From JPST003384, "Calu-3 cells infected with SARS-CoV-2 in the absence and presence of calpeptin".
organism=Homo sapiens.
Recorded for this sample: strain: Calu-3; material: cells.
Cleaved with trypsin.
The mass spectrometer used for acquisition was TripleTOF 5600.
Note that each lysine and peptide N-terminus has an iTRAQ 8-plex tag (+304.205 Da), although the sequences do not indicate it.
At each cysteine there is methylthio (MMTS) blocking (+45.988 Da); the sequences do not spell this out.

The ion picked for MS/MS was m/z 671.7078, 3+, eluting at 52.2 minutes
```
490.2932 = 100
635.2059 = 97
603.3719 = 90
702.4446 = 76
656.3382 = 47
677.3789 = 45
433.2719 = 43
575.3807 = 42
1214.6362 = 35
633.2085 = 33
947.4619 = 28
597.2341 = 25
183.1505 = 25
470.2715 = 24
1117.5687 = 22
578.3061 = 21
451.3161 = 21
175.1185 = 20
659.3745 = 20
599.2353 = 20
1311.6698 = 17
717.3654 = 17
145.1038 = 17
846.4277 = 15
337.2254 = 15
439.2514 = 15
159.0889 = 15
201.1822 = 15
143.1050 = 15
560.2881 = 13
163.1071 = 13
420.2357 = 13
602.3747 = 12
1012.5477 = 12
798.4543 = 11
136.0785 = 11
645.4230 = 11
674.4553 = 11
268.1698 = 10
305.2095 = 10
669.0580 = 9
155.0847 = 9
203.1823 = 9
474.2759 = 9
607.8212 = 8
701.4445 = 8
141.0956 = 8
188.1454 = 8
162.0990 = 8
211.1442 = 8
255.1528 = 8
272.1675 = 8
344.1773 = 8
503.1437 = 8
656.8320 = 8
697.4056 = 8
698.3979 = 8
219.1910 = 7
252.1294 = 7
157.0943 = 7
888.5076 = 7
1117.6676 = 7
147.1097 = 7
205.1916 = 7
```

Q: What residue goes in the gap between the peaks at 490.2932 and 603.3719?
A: Taking the difference yields 113.0787, in agreement with leucine or isoleucine (L/I), residue mass 113.0841.

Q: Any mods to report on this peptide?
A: Negative.

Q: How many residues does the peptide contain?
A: Peptide length = 15 residues.

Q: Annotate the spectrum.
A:
159.0889 → Imm-W
175.1185 → y1
344.1773 → y2-NH3
433.2719 → b1
474.2759 → y3
490.2932 → b2
575.3807 → a3
603.3719 → b3
607.8212 → y10 2+
656.3382 → y11 2+
674.4553 → a4
702.4446 → b4
717.3654 → y5
947.4619 → y7
1117.5687 → y9
1214.6362 → y10
1311.6698 → y11

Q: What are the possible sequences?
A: QGIVPPGLTENELWR 0.99

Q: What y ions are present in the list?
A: y1, y3, y5, y7, y9, y10 and y11.

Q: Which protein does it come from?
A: Sideroflexin-1 (SFXN1, Q9H9B4), residues 56 to 70.

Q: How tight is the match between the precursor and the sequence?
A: The computed m/z is 671.7072; the error is therefore +0.9 ppm.

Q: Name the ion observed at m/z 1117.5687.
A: The ion observed at m/z 1117.5687 is y9. It represents the last 9 residues (GLTENELWR), charge 1+.